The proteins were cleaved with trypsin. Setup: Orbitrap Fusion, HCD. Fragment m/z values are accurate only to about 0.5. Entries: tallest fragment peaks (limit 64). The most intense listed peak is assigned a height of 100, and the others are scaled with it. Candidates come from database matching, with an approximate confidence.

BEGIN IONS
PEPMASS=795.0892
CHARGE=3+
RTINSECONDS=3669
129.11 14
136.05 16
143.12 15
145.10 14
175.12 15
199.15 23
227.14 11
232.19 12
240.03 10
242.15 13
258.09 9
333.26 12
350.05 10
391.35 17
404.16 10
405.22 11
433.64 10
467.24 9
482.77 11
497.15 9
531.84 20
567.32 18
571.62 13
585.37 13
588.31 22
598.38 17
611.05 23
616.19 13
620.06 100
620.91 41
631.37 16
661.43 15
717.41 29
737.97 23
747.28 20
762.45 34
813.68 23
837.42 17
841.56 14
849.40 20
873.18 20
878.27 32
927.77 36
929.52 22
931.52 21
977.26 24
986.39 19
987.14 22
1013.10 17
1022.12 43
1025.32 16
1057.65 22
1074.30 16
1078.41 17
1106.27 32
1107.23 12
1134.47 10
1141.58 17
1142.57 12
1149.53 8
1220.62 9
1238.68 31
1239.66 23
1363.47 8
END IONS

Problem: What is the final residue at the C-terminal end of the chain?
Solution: Arginine, symbol R.

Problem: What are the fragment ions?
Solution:
mz,ion
145.10,a2
175.12,y1
242.15,a3
333.26,y3
404.16,y4
611.05,y13^2
620.06,y19^3
631.37,y6
737.97,y23^3
837.42,y17^2
849.40,y8
873.18,y18^2
929.52,y19^2
986.39,y20^2
1022.12,y21^2
1057.65,y22^2
1078.41,y11
1106.27,y23^2
1141.58,y24^2
1149.53,y12
1220.62,y13

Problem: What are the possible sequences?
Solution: TAPAANLASRIPAASAAAM[+15.9949]NLASAR (confidence 99%)

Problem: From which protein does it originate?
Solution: Serine/arginine repetitive matrix protein 2 (SRRM2, Q9UQ35), residues 2222 to 2246.